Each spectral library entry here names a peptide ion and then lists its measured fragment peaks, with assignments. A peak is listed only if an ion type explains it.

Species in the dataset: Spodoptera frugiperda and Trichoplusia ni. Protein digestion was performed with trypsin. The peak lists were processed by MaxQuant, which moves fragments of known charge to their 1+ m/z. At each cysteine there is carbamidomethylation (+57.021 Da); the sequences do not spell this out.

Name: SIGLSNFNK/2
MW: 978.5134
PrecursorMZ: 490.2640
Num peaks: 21
120.081 6 immonium F
129.103 4 y1-H2O
143.118 3 int(IG-CO)
147.113 3 y1
171.113 2 int(IG)
173.129 100 a2
201.124 15 b2
202.082 3 int(SN)
244.131 1 y2-NH3
258.145 11 b3
261.156 8 y2
372.187 2 int(GLSN)
391.200 1 y3-NH3
408.225 7 y3
522.268 4 y4
592.272 2 y5-NH3
609.300 21 y5
722.381 5 y6
761.402 4 y7-H2O
762.381 4 y7-NH3
779.406 95 y7
Conf.: near certain

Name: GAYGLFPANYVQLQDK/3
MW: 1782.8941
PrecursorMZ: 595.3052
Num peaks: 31
120.081 26 immonium F
129.066 4 b2
136.076 100 immonium Y
141.102 5 int(PA-CO)
147.113 4 y1
169.097 11 int(PA)
228.135 8 int(VQ)
262.141 13 y2
283.141 20 int(PAN)
292.132 7 b3
334.177 9 int(YGL)
349.153 8 b4
372.190 8 y3-H2O
373.174 9 y3-NH3
390.199 13 y3
434.240 17 a5
446.204 8 int(PANY)
462.235 10 b5
503.284 28 y4
579.799 4 y10-NH3++
609.302 15 b6
613.334 8 y5-H2O
614.316 34 y5-NH3
631.342 64 y5
661.840 4 y11++
730.409 54 y6
891.436 9 b9
893.482 16 y7
1007.518 35 y8
1078.550 13 y9
1175.606 89 y10
Conf.: near certain